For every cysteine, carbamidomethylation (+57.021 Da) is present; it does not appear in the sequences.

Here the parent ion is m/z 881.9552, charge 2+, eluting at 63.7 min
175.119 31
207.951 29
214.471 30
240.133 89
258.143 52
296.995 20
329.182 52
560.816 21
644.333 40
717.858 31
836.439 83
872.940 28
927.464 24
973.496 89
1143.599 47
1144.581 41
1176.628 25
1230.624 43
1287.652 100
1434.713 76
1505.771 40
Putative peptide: GTVAFGSGLHGWAFTVR - 99%
Modifications: none | Error: +0.4 ppm | Explained intensity: 83% | Backbone bonds with an ion: 8 of 16 | Protein: Elongation factor 2 (ASPBRDRAFT_400991, A0A1L9UWY7) | Taxon: Aspergillus brasiliensis | Precursor neutral mass: 1761.896 Da | Order not shown by the fragments: G1-V3, G8-L9, G11-V16
Fragment annotation:
| m/z | ion |
|---|---|
| 175.119 | y1 |
| 240.133 | b3-H2O |
| 258.143 | b3 |
| 329.182 | b4 |
| 644.333 | y12++ |
| 717.858 | y13++ |
| 836.439 | y7 |
| 872.940 | prec-H2O++ |
| 927.464 | b10 |
| 973.496 | y8 |
| 1143.599 | y10 |
| 1230.624 | y11 |
| 1287.652 | y12 |
| 1434.713 | y13 |
| 1505.771 | y14 |

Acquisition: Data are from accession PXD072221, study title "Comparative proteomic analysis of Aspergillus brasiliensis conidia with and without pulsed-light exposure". Source organism: Aspergillus brasiliensis CBS 101740. Conditions of this sample: strain: CBS 101740; material: conidia; treatment: untreated control; dose: 0 J/cm2. The peptides come from proteins digested with trypsin. Measurements were performed with Q Exactive HF as the instrument.